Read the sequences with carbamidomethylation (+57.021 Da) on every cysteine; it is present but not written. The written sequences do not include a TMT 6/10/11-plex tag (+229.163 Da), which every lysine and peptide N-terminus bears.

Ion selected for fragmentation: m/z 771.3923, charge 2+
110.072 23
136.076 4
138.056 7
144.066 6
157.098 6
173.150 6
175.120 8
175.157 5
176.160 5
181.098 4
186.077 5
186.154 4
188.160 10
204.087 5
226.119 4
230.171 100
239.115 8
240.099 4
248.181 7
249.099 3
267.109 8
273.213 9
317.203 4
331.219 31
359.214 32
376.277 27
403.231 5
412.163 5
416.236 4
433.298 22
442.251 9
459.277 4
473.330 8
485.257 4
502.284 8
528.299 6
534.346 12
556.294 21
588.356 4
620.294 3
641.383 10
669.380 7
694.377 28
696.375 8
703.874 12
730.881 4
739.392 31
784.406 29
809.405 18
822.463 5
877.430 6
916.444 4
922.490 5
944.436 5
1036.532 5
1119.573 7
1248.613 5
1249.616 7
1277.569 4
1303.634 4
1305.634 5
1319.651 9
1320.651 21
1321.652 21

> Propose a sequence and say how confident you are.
{"EM[+15.9949]NIN[+0.9840]CTGK": 0.99}

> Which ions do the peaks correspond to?
y1 376.277
y2 433.298
y3 534.346
y4 694.377
y5 809.405
y6 922.490
y7 1036.532
b1 359.214
b3 620.294
y8-CH4SO 1119.573
b2-CH4SO 442.251
b3-CH4SO 556.294
b4-CH4SO 669.380
b5-CH4SO 784.406
b6-CH4SO 944.436
a1 331.219
parent-CH4SO²⁺ 739.392
cleaved tag 230.171

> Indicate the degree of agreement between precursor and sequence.
The m/z should be 771.3888 in theory, so the error is +4.5 ppm.

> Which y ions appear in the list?
y1, y2, y3, y4, y5, y6 and y7.